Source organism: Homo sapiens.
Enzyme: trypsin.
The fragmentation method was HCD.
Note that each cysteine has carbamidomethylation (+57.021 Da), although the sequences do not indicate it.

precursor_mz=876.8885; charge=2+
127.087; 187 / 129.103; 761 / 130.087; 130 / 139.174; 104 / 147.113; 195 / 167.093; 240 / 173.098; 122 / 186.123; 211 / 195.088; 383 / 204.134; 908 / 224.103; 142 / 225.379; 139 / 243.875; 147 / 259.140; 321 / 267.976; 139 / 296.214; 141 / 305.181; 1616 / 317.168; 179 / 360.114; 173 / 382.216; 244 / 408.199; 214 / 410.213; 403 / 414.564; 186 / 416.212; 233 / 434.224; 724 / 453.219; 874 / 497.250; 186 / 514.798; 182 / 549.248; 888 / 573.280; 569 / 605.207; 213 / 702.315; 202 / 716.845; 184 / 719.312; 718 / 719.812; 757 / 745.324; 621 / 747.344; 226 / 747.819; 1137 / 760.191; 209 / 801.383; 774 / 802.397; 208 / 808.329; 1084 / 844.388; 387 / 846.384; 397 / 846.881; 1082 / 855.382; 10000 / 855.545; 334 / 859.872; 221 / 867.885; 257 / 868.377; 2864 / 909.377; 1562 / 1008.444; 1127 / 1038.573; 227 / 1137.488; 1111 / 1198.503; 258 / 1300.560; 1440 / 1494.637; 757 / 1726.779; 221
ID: [Carbamyl]-SKGHYEVTGSDDETGK (99%)
Theoretical neutral mass: 1751.7598 Da
Share of listed intensity explained: 54%
Protein's organism: Homo sapiens
Observed mass: 1751.762 Da
Residues the ladder does not order: S1-K2, G9-D11
Fragment matches:
147.113: y1 +K
204.134: y2 +G
305.181: y3 +T
434.224: y4 +E
549.248: y5 +D
808.329: y8 +GSD
909.377: y9 +T
1008.444: y10 +V
1137.488: y11 +E
1300.560: y12 +Y
719.312: y13²⁺ +H
1494.637: y14 +G
747.819: y14²⁺
259.140: b2 +[Carbamyl]-SK
453.219: b4 +GH
745.324: b6 +YE
844.388: b7 +V
129.103: y1-H2O
130.087: y1-NH3
186.123: y2-H2O
416.212: y4-H2O
867.885: parent-H2O²⁺
868.377: parent-NH3²⁺
167.093: internal GH-CO
195.088: internal GH
719.812: y13²⁺ 13C